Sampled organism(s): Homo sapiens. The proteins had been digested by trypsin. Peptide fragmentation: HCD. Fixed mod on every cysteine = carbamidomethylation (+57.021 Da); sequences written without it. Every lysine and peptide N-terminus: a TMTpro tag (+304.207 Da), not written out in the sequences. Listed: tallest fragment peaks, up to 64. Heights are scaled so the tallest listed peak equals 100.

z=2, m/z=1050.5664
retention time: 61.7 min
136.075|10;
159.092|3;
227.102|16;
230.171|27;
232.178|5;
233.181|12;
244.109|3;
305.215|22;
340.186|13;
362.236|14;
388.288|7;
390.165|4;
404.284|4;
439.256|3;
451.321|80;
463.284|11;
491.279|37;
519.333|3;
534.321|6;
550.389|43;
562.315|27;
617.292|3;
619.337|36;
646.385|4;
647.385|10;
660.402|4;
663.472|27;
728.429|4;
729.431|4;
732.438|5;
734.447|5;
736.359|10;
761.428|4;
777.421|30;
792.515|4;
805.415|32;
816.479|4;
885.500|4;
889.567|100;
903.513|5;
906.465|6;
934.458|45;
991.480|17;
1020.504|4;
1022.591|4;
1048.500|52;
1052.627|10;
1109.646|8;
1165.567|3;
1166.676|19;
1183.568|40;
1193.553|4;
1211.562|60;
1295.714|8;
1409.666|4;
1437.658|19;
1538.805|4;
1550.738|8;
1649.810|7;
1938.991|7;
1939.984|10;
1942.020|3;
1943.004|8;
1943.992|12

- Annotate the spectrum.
  451.321: y1+ | 550.389: y2+ | 663.472: y3+ | 792.515: y4+ | 889.567: y5+ | 1052.627: y6+ | 1109.646: y7+ | 1166.676: y8+ | 1295.714: y9+ | 1538.805: y11+ | 362.236: b1+ | 491.279: b2+ | 562.315: b3+ | 619.337: b4+ | 805.415: b5+ | 934.458: b6+ | 991.480: b7+ | 1048.500: b8+ | 1211.562: b9+ | 1437.658: b11+ | 1550.738: b12+ | 1649.810: b13+ | 1193.553: b9-H2O+ | 463.284: a2+ | 534.321: a3+ | 777.421: a5+ | 906.465: a6+ | 1020.504: a8+ | 1183.568: a9+ | 1409.666: a11+ | 227.102: int(PE) | 244.109: int(GW) | 340.186: int(PEI) | 390.165: int(YPE) | 439.256: int(PEIV) | 136.075: Y immonium | 159.092: W immonium | 305.215: intact tag

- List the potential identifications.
  GEAGWEGGYPEIVK
Confidence: 0.99